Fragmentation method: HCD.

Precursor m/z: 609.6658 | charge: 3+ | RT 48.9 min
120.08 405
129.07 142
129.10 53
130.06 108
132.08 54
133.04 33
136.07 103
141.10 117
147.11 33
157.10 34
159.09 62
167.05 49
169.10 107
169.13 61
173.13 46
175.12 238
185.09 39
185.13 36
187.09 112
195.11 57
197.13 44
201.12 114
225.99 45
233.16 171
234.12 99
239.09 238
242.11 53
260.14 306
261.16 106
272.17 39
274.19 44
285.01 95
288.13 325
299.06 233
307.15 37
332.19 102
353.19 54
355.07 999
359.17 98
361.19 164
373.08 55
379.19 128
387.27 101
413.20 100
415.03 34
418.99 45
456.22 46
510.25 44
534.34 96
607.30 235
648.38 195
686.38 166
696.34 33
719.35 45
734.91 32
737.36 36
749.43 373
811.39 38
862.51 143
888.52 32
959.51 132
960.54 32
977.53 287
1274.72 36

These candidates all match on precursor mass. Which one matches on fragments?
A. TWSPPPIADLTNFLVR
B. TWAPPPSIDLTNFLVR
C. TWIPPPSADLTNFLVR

B (TWAPPPSIDLTNFLVR).

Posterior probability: 99%
Fragment annotation:
120.08: F immonium
749.43: y6
288.13: b2
260.14: a2
977.53: y8
175.12: y1
607.30: int. PPPSID
648.38: y5
233.16: int. FL-CO
686.38: y12++
862.51: y7
959.51: y8-H2O
379.19: int. PPPS
141.10: int. AP-CO
201.12: int. SI
169.10: int. AP
261.16: int. FL
387.27: y3
413.20: int. PSID
359.17: b3
534.34: y4
159.09: W immonium
195.11: int. PP
456.22: b4
173.13: int. SI-CO
719.35: b7-H2O
274.19: y2
510.25: int. PPSID
185.09: int. PS
737.36: b7
1274.72: y11
157.10: int. PS-CO
734.91: y13++